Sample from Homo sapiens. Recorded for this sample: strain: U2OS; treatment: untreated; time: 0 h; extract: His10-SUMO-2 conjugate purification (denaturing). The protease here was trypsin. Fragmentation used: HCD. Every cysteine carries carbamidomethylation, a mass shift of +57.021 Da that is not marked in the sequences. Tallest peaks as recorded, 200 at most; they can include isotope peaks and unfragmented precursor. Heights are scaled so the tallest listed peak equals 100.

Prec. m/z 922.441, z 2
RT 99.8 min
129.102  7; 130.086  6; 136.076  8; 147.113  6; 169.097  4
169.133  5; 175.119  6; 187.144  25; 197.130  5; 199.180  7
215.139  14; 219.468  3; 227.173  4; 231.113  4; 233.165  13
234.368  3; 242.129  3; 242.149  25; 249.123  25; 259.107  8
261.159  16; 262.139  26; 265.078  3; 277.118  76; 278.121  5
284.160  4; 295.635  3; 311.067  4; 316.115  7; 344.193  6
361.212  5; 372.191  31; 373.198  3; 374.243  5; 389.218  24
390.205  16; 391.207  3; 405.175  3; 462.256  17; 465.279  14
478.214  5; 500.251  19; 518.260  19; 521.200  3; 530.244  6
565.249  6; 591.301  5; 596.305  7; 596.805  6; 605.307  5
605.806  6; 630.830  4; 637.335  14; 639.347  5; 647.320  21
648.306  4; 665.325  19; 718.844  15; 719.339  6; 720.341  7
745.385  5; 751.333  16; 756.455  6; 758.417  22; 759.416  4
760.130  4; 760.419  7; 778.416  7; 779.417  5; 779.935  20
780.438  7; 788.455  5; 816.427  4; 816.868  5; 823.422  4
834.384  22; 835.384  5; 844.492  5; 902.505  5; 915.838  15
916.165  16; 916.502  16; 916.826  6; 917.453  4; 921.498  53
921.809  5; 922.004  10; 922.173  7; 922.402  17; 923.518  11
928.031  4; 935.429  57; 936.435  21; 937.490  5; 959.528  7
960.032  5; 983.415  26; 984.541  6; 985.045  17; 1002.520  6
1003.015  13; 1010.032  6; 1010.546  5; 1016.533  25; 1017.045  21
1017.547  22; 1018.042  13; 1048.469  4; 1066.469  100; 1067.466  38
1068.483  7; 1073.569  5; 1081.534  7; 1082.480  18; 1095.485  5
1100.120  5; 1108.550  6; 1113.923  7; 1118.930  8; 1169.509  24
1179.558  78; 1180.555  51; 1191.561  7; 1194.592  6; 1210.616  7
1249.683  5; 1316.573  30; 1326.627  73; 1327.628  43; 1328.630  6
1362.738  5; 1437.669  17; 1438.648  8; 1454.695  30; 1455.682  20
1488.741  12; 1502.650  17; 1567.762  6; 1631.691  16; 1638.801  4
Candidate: EFIQFLMTNEETVDK [99%]
PTMs: none | Formula: C82H126N18O28S | Intensity explained: 53% | Cleavages seen: 13 of 14 | From protein: Zinc finger protein 644 (ZNF644, Q9H582)
Labelled peaks: 129.102 -> y1-H2O; 130.086 -> y1-NH3; 147.113 -> y1; 233.165 -> int. FI-CO; 242.149 -> int. IQ; 249.123 -> a2; 259.107 -> b2-H2O; 261.159 -> int. FI; 262.139 -> y2; 277.118 -> b2; 278.121 -> b2 M+1; 361.212 -> y3; 372.191 -> b3-H2O; 373.198 -> b3-H2O M+1; 389.218 -> int. FIQ; 390.205 -> b3; 391.207 -> b3 M+1; 462.256 -> y4; 500.251 -> b4-H2O; 518.260 -> b4; 591.301 -> y5; 637.335 -> a5; 647.320 -> b5-H2O; 648.306 -> b5-NH3; 665.325 -> b5; 718.844 -> y12-H2O++; 719.339 -> y12-H2O++ M+1; 720.341 -> y6; 778.416 -> b6; 779.417 -> b6 M+1; 834.384 -> y7; 835.384 -> y7 M+1; 935.429 -> y8; 936.435 -> y8 M+1; 1048.469 -> y9-H2O; 1066.469 -> y9; 1067.466 -> y9 M+1; 1179.558 -> y10; 1180.555 -> y10 M+1; 1326.627 -> y11; 1327.628 -> y11 M+1; 1328.630 -> y11 M+2; 1437.669 -> y12-NH3; 1454.695 -> y12; 1567.762 -> y13